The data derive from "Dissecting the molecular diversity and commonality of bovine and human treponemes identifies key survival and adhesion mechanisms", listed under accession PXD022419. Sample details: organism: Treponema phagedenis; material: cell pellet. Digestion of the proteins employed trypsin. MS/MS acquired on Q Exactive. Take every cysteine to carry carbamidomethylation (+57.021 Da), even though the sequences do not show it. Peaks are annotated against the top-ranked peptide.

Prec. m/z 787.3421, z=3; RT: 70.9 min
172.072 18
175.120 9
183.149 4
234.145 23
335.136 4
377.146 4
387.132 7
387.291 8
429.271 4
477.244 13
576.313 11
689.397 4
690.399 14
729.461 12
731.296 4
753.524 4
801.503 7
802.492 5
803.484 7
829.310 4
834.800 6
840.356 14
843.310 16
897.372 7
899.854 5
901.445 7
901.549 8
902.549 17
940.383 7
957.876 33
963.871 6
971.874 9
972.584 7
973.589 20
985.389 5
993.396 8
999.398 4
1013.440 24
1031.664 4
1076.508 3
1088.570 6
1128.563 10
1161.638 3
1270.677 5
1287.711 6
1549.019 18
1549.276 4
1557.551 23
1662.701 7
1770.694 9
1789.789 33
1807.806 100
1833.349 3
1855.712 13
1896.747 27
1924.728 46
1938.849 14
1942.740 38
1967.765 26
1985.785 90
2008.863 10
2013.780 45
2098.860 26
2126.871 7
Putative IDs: not identified
Observed mass: 2359.004 Da